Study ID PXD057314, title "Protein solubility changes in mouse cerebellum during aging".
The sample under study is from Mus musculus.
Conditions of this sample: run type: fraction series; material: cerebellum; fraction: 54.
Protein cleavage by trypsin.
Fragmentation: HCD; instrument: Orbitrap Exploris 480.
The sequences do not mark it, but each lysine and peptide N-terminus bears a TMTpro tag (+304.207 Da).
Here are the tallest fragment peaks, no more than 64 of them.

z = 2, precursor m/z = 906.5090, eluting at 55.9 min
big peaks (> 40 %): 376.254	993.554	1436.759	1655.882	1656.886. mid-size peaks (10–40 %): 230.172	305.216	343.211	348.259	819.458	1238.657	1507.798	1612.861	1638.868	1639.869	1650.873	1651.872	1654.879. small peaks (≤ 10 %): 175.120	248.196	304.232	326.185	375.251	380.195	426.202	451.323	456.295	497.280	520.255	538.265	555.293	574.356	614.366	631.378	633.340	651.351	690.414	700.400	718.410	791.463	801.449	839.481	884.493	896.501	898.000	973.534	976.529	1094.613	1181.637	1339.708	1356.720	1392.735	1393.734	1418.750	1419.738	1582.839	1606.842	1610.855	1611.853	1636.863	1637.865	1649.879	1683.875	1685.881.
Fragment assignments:
y1+ +R: 175.120
y3+ +PA: 343.211
y4+ +L: 456.295
y6+ +GT: 614.366
y8+ +PQ: 839.481
y9+ +G: 896.501
y10+ +P: 993.554
y10++: 497.280
y12+ +ST: 1181.637
y13+ +G: 1238.657
y14+ +T: 1339.708
y15+ +P: 1436.759
b1+ +A: 376.254
b3+ +PT: 574.356
b4+ +G: 631.378
b5+ +S: 718.410
b6+ +T: 819.458
b8+ +PG: 973.534
b12+: 1356.720
y3-NH3+: 326.185
y10-NH3+: 976.529
y15-H2O+: 1418.750
y15-NH3+: 1419.738
b5-H2O+: 700.400
b6-H2O+: 801.449
a1+: 348.259
a5+: 690.414
a6+: 791.463
precursor-NH3++: 898.000
PGPQ internal: 380.195
PGPQGT internal: 538.265
intact tag: 305.216
Interpretation: APTGSTPGPQGTLPAR (prob. 99%)
PTMs: only the fixed ones
Calculated monoisotopic mass: 1810.9862 Da
Share of listed intensity explained: 54%
Cleavages seen: 12 of 15
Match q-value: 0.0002